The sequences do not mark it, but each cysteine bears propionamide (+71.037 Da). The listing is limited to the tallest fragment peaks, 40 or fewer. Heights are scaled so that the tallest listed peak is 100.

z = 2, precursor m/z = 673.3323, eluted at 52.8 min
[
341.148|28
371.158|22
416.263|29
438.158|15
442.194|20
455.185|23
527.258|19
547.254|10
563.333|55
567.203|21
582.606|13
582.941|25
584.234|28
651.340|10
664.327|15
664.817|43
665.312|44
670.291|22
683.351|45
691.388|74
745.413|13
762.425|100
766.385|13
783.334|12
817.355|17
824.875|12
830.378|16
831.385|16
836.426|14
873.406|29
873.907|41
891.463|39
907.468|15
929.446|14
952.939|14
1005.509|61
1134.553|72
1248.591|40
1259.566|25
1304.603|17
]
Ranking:
1) PNENEAQFQIR (very strong, 99%)
Elemental formula: C57H88N18O20
Calculated monoisotopic mass: 1344.6422 Da
Error: +5.8 ppm
Cleavages seen: 8 of 10
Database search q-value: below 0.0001
From protein: AP-1 complex subunit beta-1 (AP1B1, Q10567)
Protein positions: 854-864
Specificity: one end was not made by the enzyme
Labelled peaks:
[
341.148|28 b3
371.158|22 unassigned
416.263|29 y3
438.158|15 b4-NH3
442.194|20 unassigned
455.185|23 b4
527.258|19 unassigned
547.254|10 unassigned
563.333|55 y4
567.203|21 b5-NH3
582.606|13 unassigned
582.941|25 unassigned
584.234|28 b5
651.340|10 unassigned
664.327|15 parent-H2O++
664.817|43 parent-NH3++
665.312|44 unassigned
670.291|22 unassigned
683.351|45 unassigned
691.388|74 y5
745.413|13 y6-NH3
762.425|100 y6
766.385|13 unassigned
783.334|12 b7
817.355|17 unassigned
824.875|12 unassigned
830.378|16 unassigned
831.385|16 unassigned
836.426|14 unassigned
873.406|29 unassigned
873.907|41 unassigned
891.463|39 y7
907.468|15 unassigned
929.446|14 unassigned
952.939|14 unassigned
1005.509|61 y8
1134.553|72 y9
1248.591|40 y10
1259.566|25 unassigned
1304.603|17 unassigned
]

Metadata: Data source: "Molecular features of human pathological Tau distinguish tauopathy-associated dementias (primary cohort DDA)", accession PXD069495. The biological source of the sample is Homo sapiens. Sample details: material: cerebral cortex; clinical group: chronic traumatic encephalopathy; extract: sarkosyl-insoluble fraction. Digested with trypsin. Recorded on timsTOF Pro.